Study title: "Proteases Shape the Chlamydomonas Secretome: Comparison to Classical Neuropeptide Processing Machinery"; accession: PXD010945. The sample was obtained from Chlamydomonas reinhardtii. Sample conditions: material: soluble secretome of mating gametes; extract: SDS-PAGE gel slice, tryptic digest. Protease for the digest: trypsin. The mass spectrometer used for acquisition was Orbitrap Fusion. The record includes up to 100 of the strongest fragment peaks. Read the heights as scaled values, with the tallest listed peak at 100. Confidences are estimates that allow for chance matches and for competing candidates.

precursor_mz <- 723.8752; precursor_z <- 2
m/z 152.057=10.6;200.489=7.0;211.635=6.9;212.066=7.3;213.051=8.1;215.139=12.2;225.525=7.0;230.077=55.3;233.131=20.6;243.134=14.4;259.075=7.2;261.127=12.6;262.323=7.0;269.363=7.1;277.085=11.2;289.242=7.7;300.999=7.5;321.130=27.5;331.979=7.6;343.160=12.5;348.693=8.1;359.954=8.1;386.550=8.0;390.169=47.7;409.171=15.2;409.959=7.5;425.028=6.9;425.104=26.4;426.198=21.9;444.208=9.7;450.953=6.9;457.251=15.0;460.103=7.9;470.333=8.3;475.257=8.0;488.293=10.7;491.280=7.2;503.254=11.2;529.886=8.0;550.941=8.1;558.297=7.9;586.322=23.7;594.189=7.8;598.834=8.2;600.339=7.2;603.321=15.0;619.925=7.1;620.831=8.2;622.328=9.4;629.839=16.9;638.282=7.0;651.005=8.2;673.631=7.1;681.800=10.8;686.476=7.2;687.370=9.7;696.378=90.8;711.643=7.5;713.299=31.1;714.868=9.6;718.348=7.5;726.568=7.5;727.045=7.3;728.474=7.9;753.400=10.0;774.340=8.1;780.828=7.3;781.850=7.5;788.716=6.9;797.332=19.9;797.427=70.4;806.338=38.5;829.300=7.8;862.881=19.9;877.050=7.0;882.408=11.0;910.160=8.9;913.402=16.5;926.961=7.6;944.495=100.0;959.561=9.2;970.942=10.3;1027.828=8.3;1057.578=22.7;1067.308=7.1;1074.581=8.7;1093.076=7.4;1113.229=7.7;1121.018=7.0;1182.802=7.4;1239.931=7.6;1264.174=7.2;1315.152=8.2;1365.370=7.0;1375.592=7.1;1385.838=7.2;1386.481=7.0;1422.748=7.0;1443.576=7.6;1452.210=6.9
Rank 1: LEM(+15.99)IFTPAAGGAPR
Est. probability: 0.90
Modified residues: oxidation on M3; Chemical formula: C64H103N17O19S; Theoretical neutral mass: 1445.7337 Da; Intensity explained: 33%; From protein: Isocitrate dehydrogenase [NADP] (CHLRE_04g214500v5, A0A2K3DTT8); Position in protein: 183-196; Order not fixed by the main ion series: L1-E2, P7-A9, G10-R14
Fragment annotation: 457.251 is y5 | 696.378 is y8 | 348.693 is y8 2+ | 797.427 is y9 | 944.495 is y10 | 1057.578 is y11 | 243.134 is b2 | 390.169 is b3 | 503.254 is b4 | 586.322 is b5-CH4SO | 687.370 is b6-CH4SO | 215.139 is a2 | 475.257 is a4 | 714.868 is parent-H2O 2+